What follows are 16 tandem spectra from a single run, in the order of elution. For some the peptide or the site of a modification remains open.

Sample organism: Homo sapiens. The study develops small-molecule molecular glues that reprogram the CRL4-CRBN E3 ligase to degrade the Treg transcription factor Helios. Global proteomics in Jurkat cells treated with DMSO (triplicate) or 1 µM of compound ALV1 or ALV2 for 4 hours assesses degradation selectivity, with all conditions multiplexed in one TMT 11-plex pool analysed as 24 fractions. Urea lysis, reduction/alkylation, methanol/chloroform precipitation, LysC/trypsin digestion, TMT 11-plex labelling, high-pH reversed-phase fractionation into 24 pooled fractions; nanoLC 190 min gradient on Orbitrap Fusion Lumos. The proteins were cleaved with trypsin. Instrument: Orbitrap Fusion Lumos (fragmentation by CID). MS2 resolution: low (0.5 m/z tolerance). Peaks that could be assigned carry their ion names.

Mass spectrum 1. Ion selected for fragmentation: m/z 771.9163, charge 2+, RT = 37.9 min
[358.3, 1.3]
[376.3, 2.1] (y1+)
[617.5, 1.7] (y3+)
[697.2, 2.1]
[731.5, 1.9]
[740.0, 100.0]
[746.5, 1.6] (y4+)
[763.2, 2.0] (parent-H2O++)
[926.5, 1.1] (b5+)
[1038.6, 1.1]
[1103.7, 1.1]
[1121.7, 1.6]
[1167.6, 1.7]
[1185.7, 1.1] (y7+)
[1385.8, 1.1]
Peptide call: [TMT6plex]-QM[Oxidation]YEEQIK[TMT6plex]
Posterior probability: 0.90

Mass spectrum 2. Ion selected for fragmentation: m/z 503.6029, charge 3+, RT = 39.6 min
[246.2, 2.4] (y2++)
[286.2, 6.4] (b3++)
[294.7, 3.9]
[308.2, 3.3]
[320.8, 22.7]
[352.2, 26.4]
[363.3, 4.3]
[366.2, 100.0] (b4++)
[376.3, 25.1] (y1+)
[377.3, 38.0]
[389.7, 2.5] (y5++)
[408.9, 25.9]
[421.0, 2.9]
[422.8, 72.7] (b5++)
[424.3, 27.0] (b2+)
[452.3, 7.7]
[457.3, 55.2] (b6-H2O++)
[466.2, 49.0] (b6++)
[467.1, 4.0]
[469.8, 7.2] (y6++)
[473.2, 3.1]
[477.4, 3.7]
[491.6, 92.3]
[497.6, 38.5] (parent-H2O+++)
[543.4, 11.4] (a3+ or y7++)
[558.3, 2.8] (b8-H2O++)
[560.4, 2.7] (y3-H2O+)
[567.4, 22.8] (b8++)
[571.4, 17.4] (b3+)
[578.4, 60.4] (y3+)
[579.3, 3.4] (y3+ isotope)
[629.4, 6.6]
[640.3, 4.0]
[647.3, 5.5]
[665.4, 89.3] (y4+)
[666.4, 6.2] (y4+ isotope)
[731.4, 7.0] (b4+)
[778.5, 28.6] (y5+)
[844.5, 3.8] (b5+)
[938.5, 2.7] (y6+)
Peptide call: [TMT6plex]-GHFC[Carbamidomethyl]LSSDK[TMT6plex]
Posterior probability: 0.99

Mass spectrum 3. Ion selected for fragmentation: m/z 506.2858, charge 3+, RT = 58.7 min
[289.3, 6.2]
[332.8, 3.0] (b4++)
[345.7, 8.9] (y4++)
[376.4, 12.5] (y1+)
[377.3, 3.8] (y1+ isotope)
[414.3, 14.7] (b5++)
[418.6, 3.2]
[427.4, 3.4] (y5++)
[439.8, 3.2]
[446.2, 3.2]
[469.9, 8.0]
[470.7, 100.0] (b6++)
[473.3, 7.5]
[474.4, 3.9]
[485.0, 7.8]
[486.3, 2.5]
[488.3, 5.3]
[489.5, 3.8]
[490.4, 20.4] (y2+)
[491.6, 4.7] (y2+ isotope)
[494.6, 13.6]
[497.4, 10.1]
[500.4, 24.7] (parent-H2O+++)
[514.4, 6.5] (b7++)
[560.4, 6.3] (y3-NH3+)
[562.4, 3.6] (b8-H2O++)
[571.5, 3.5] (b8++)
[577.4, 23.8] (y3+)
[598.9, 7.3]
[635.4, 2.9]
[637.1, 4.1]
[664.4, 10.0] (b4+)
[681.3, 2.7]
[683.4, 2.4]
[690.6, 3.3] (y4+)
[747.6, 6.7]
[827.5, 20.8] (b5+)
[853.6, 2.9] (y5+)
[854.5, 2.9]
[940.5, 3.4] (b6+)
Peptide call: [TMT6plex]-SM[Oxidation]SLYLSNK[TMT6plex]
Posterior probability: 0.99

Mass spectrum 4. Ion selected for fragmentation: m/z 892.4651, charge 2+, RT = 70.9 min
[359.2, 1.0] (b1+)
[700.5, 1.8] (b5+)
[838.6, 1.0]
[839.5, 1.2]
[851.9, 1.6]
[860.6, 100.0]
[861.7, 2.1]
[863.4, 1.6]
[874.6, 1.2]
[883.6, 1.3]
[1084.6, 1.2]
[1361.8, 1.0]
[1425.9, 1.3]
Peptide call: [TMT6plex]-EGGQVYGTLGGM[Oxidation]LTR
Posterior probability: 0.60
Runners-up: anything else [0.40]

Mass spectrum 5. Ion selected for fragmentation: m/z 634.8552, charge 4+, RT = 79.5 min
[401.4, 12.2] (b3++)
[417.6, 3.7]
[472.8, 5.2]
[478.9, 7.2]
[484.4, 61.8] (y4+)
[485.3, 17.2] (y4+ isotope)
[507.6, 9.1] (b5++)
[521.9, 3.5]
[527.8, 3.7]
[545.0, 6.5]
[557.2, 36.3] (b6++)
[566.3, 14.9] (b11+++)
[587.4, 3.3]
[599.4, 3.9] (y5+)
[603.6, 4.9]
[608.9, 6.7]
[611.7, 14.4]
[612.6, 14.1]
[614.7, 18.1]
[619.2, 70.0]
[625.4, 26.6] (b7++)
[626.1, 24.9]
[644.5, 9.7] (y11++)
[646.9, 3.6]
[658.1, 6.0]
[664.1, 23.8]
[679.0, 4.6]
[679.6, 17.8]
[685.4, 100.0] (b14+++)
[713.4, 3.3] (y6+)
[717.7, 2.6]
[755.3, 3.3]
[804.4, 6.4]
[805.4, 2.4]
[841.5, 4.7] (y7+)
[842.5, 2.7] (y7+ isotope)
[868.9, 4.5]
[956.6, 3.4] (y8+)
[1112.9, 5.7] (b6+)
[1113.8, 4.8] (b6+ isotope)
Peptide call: [TMT6plex]-K[TMT6plex]VDLVVHPSM[Oxidation]DQNDPLVR
Posterior probability: 0.99

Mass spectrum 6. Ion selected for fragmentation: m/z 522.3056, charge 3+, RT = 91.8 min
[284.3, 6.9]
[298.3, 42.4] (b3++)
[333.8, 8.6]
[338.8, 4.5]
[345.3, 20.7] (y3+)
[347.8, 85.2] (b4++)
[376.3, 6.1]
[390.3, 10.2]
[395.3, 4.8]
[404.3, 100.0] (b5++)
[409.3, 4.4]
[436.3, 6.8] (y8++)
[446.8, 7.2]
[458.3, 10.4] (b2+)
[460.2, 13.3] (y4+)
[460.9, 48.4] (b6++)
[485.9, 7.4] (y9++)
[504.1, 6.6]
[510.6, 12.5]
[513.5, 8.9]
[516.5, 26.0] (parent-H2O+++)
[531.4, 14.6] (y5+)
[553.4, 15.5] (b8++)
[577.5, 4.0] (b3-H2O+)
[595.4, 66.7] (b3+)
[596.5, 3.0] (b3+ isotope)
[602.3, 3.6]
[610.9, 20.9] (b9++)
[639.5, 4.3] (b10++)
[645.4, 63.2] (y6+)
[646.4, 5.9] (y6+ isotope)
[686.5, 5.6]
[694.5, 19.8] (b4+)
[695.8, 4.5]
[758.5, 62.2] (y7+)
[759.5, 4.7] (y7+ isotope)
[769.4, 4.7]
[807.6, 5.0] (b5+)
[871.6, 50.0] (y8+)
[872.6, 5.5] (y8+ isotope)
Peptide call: [TMT6plex]-IDHVLLNADGIR
Posterior probability: 0.99

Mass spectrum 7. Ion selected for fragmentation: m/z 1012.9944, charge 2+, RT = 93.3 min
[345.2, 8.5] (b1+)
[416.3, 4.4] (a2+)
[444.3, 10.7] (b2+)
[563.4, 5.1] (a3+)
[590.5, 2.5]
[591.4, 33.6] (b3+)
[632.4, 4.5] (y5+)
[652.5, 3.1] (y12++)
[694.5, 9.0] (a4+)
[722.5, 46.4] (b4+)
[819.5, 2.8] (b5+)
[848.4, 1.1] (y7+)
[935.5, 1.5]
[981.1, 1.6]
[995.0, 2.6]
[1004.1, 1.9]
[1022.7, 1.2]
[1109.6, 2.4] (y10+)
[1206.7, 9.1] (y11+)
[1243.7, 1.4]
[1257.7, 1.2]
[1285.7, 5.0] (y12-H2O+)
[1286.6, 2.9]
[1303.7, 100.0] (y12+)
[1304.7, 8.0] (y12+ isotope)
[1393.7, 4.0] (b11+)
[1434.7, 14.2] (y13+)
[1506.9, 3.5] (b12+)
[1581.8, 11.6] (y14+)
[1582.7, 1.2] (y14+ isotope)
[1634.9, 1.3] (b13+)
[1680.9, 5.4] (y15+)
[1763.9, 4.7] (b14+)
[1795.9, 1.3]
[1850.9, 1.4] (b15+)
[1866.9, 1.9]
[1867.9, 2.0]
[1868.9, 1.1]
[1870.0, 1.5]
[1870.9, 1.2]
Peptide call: [TMT6plex]-DVFMPPSSSSELQESR
Posterior probability: 0.99

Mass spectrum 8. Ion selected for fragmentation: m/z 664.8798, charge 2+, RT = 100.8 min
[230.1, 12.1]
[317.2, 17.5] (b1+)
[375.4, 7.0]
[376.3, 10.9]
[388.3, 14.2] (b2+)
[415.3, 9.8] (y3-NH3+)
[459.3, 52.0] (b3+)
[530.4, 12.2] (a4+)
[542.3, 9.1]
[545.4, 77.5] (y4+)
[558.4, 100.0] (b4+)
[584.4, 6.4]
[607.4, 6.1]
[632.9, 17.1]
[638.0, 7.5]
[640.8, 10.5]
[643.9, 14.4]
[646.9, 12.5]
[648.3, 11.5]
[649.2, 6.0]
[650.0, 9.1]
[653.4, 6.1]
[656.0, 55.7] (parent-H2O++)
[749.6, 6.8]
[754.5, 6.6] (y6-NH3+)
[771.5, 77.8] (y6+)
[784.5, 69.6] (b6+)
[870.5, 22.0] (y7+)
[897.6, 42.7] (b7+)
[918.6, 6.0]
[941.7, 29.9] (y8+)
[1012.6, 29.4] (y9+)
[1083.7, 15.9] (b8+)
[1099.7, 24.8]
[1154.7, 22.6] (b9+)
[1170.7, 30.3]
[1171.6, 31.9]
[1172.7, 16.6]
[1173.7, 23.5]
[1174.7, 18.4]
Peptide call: [TMT6plex]-SAAVPELWAR
Posterior probability: 0.99

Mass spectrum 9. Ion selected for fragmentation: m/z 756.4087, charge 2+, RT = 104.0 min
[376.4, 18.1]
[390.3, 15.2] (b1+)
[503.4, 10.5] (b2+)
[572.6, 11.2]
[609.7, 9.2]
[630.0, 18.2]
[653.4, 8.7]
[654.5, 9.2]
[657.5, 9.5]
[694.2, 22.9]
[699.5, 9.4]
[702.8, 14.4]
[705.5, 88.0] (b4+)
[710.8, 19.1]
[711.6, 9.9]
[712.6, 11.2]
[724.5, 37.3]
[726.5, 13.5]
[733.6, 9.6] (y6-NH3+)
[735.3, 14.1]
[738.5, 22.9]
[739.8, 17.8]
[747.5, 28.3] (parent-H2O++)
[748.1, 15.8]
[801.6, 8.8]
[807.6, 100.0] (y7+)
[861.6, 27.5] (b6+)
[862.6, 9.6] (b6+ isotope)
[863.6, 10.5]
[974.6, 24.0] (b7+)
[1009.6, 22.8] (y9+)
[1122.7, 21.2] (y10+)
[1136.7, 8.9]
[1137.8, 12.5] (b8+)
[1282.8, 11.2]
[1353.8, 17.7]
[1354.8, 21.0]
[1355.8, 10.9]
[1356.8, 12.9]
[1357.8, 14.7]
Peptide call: [TMT6plex]-C[Carbamidomethyl]ISDGVIYSIR
Posterior probability: 0.99

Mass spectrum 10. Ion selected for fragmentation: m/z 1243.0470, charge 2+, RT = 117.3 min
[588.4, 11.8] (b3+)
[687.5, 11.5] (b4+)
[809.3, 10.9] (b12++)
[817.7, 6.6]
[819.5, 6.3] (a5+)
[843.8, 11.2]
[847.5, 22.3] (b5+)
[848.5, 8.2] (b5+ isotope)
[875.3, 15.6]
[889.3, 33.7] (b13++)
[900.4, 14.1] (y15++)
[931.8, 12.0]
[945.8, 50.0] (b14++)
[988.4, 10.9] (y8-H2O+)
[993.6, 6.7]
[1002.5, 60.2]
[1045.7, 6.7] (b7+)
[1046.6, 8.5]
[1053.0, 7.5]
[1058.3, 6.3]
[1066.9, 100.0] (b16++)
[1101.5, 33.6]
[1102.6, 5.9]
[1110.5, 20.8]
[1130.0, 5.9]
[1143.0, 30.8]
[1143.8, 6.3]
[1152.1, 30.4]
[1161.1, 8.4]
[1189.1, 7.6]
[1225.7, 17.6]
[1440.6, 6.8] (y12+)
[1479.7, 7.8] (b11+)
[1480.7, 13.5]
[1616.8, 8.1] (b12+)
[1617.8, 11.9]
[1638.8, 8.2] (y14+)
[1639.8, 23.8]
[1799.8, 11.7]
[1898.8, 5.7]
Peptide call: [TMT6plex]-TQEVC[Carbamidomethyl]PTGC[Carbamidomethyl]GC[Carbamidomethyl]HC[Carbamidomethyl]LLESTF
Posterior probability: 0.99

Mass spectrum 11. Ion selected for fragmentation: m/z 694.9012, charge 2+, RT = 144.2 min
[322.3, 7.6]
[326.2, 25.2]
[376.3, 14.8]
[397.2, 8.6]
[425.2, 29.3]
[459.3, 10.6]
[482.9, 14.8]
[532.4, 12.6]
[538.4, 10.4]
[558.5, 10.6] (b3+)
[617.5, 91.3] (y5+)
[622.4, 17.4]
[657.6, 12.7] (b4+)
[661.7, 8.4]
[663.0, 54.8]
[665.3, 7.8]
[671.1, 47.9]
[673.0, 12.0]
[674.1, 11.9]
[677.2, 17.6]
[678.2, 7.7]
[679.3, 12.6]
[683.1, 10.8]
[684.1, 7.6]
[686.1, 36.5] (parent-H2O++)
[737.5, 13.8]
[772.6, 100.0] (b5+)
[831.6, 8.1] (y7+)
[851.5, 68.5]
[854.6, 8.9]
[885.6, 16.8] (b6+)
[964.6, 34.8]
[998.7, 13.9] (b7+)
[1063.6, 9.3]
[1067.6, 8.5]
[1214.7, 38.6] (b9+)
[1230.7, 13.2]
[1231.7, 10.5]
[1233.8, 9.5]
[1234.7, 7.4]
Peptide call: [TMT6plex]-SQLVDLLTDR
Posterior probability: 0.99

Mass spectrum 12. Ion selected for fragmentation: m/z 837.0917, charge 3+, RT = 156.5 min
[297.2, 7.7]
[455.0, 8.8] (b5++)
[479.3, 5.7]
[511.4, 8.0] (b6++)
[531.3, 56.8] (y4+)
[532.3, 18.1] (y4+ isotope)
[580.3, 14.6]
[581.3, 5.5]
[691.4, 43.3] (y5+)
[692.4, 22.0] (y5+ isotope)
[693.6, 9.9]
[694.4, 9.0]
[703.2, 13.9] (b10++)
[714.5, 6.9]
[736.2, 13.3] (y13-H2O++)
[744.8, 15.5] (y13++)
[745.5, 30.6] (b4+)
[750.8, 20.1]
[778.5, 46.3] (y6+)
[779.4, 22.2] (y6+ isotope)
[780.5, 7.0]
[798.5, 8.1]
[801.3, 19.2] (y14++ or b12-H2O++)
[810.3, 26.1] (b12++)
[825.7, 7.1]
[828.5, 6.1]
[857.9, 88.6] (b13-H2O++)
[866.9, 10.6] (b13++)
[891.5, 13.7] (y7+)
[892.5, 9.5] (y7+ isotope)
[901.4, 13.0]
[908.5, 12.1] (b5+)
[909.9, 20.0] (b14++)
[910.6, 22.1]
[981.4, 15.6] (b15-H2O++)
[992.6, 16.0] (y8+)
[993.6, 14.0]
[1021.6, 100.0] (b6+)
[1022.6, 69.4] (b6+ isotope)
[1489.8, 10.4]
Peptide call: [TMT6plex]-C[Carbamidomethyl]LQNYIPAQSLTLSC[Carbamidomethyl]PVC[Carbamidomethyl]R
Posterior probability: 0.90

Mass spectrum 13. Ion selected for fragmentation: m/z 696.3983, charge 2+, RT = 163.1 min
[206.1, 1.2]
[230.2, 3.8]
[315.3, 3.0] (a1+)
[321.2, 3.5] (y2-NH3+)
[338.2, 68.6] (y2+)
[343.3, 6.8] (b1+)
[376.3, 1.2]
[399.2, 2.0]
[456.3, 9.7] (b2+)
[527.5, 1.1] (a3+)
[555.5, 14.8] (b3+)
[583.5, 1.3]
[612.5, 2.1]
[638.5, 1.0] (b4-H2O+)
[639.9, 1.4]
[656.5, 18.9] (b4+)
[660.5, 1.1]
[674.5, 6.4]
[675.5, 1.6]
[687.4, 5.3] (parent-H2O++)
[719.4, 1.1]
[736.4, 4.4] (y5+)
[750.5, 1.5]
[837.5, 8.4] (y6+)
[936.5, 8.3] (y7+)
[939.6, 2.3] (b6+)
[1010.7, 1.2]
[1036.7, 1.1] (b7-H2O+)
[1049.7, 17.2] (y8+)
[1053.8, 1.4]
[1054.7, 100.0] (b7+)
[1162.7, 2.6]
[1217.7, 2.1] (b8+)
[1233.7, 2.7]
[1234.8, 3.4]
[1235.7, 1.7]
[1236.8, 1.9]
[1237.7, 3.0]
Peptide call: [TMT6plex]-ILVTPWDYR
Posterior probability: 0.99

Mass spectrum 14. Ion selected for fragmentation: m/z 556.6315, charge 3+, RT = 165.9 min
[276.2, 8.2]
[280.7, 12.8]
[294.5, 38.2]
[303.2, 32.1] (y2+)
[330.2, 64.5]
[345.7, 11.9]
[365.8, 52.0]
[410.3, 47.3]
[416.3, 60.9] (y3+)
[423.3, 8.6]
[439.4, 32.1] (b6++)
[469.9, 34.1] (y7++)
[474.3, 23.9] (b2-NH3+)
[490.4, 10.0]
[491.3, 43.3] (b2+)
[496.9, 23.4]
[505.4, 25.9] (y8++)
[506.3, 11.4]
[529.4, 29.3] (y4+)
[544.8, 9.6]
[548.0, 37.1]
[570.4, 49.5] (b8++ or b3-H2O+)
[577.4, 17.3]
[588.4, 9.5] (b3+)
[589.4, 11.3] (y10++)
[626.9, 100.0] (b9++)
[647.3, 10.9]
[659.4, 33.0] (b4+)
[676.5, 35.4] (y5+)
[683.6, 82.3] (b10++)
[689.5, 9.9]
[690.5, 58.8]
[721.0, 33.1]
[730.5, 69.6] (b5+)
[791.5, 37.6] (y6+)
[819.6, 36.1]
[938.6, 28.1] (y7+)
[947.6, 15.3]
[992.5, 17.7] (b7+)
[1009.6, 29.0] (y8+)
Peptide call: [TMT6plex]-M[Oxidation]NPAAFDFLLQR
Posterior probability: 0.99

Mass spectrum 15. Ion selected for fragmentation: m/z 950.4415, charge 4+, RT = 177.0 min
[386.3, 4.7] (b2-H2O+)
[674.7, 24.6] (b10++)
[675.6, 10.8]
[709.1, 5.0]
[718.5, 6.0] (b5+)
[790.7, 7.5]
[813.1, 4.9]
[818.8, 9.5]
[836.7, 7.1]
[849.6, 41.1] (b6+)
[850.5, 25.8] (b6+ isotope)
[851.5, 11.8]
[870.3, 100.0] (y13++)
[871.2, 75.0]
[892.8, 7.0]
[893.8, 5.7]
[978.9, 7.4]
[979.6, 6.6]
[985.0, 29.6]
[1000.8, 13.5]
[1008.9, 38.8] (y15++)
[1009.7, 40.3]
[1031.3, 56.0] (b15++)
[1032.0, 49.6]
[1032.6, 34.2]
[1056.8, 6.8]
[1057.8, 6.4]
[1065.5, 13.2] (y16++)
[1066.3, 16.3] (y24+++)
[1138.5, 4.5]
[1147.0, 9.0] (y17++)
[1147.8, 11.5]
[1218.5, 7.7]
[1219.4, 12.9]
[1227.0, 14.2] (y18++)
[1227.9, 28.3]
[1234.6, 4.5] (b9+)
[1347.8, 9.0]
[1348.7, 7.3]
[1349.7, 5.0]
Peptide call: [TMT6plex]-SSAQDMPC[Carbamidomethyl]QIC[Carbamidomethyl]YLNYPNSYFTGLEC[Carbamidomethyl]GHK[TMT6plex]
Posterior probability: 0.90

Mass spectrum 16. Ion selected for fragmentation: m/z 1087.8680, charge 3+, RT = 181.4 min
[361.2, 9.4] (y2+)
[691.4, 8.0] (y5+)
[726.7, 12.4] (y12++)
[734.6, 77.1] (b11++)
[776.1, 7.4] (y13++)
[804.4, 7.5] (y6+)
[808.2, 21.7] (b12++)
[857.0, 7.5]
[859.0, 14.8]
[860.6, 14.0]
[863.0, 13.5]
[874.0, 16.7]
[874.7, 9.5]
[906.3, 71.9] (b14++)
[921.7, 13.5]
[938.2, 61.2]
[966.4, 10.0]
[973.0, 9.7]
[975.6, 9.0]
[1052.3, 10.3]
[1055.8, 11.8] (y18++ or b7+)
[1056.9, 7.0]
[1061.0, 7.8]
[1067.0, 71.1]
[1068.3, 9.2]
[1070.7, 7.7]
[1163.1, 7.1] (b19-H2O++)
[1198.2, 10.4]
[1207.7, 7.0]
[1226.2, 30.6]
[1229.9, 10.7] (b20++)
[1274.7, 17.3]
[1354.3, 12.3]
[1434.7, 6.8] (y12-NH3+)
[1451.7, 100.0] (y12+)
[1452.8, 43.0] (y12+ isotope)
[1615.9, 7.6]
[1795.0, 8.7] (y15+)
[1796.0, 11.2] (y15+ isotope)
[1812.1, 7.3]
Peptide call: [TMT6plex]-RPLWESGPTVDM[Oxidation]PVPSSFNDISQDWR
Posterior probability: 0.90